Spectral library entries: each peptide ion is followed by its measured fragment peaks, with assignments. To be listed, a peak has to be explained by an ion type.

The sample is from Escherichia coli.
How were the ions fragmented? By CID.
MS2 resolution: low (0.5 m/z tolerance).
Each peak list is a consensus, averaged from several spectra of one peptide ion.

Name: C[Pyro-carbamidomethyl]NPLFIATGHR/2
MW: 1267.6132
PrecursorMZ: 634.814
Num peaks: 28
312.2 4 y2
327.1 2 a3
355.0 20 b3
356.1 3 b3 M+1
369.3 18 y3
370.2 3 y3 M+1
440.0 15 a4
468.0 69 b4
469.0 14 b4 M+1
470.2 36 y4
471.2 7 y4 M+1
506.4 24 y9++
541.3 100 y5
542.3 28 y5 M+1
615.1 59 b5
616.1 22 b5 M+1
654.3 69 y6
655.3 20 y6 M+1
728.1 53 b6
729.1 15 b6 M+1
799.2 8 b7
800.1 4 b7 M+1
801.4 45 y7
802.4 16 y7 M+1
900.3 2 b8
914.5 2 y8
1094.4 5 b10
1095.4 3 b10 M+1
Reliability: high, 99%